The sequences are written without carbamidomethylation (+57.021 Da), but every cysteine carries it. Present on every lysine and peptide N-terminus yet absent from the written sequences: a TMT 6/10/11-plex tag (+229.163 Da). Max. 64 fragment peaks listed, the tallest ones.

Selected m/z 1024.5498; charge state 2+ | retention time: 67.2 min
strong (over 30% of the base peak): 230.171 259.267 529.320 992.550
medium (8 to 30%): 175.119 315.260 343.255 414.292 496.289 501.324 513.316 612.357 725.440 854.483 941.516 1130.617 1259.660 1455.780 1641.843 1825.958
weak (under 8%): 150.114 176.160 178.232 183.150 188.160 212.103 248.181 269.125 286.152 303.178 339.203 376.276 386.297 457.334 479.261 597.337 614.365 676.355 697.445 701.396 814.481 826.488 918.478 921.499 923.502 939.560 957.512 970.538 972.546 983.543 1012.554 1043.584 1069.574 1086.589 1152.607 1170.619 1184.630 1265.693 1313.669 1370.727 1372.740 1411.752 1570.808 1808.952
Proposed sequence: IADM[Oxidation]LESAGTLSTPLQR (prob. 0.99)
PTMs: oxidation on M4 | Intensity explained: 67% | Cleavages seen: 14 of 16 | Protein: Calcium-transporting ATPase (yloB, O34431) | Location: 220-236 | Protein's organism: Bacillus subtilis | Observed mass: 2047.085 Da
Peak identities:
- y1, 175.119
- y2, 303.178
- y4, 513.316
- y5, 614.365
- y6, 701.396
- y7, 814.481
- y9, 972.546
- y10, 1043.584
- y11, 1130.617
- y12, 1259.660
- y13, 1372.740
- b1, 343.255
- b2, 414.292
- b3, 529.320
- b4, 676.355
- b6, 918.478
- y2-NH3, 286.152
- y4-NH3, 496.289
- y5-NH3, 597.337
- y14-CH4SO, 1455.780
- y15-CH4SO, 1570.808
- y16-CH4SO, 1641.843
- b4-CH4SO, 612.357
- b5-CH4SO, 725.440
- b6-CH4SO, 854.483
- b7-CH4SO, 941.516
- b8-CH4SO, 1012.554
- b9-CH4SO, 1069.574
- b10-CH4SO, 1170.619
- a1, 315.260
- a2, 386.297
- a3, 501.324
- prec-CH4SO++, 992.550
- int PLQ, 339.203
- tag ion, 230.171

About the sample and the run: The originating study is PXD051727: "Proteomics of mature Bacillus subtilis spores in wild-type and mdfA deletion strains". Material from Bacillus subtilis PY79 was analysed. Sample conditions: strain: PY79; material: mature spores; extract: high pH reversed-phase peptide fraction; fraction: 4. Protein cleavage by trypsin. Instrument | Orbitrap Fusion.